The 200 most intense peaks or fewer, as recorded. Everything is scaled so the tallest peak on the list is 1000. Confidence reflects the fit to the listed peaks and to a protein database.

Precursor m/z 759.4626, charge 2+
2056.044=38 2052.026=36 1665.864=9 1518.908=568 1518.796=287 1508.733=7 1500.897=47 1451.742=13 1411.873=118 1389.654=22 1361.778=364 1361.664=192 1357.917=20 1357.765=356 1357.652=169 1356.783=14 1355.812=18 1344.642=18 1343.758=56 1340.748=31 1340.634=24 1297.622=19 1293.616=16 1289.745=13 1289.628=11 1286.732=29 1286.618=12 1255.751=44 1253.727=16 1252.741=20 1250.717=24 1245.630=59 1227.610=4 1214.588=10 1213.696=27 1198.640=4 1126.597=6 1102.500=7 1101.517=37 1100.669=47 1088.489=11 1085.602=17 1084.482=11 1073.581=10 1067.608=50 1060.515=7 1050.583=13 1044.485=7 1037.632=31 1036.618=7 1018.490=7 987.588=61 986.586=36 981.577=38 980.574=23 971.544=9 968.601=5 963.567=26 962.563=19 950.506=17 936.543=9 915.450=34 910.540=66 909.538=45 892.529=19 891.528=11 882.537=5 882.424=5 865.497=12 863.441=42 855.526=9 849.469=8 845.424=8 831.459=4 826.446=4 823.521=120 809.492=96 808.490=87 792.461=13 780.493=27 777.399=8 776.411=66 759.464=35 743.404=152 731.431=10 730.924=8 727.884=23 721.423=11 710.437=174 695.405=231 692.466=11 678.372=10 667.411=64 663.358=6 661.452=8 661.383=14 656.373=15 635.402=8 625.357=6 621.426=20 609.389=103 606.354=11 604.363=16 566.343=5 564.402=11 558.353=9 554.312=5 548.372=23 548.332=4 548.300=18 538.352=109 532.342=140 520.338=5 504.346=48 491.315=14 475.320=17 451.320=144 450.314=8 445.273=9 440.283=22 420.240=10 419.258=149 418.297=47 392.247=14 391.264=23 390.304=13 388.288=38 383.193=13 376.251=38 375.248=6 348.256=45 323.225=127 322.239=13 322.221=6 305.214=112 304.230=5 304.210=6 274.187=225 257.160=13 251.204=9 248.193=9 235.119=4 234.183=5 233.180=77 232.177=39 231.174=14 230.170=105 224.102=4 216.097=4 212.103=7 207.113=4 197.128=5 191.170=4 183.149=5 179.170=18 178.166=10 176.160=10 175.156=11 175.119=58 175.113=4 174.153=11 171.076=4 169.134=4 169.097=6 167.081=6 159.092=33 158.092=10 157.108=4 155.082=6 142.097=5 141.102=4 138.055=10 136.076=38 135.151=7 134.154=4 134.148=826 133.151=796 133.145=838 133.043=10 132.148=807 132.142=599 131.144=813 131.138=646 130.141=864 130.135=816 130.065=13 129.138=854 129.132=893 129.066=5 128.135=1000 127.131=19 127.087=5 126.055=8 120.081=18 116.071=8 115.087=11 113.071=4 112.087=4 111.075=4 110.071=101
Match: [TMTpro]-NLYLTASK[TMTpro], probability 0.99
Error: -0.2 ppm
Cleavages seen: 7 of 7
Organism: Rattus norvegicus
Neutral mass: 1516.911 Da
Annotation:
451.320 → y1
538.352 → y2
609.389 → y3
710.437 → y4
823.521 → y5
986.586 → y6
419.258 → b1
532.342 → b2
695.405 → b3
808.490 → b4
909.538 → b5
980.574 → b6
1067.608 → b7
520.338 → y2-H2O
678.372 → b3-NH3
891.528 → b5-H2O
962.563 → b6-H2O
1050.583 → b7-NH3
391.264 → a1
504.346 → a2
667.411 → a3
780.493 → a4
759.464 → prec²⁺
136.076 → Y immonium
305.214 → intact tag
127.131 → reporter
128.135 → reporter
129.132 → reporter
129.138 → reporter
130.135 → reporter
130.141 → reporter
131.138 → reporter
131.144 → reporter
132.142 → reporter
132.148 → reporter
133.145 → reporter
133.151 → reporter
134.148 → reporter
134.154 → reporter
135.151 → reporter

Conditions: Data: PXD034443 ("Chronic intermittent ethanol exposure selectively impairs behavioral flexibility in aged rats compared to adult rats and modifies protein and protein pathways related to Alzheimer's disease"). Source species: Rattus norvegicus. The sample: material: hippocampus; time: aged (70 weeks old at start); tmt mix: ethanol gavage and water gavage rats; fraction: 16. Proteins were proteolysed with trypsin. The experiment used Q Exactive HF as its mass spectrometer.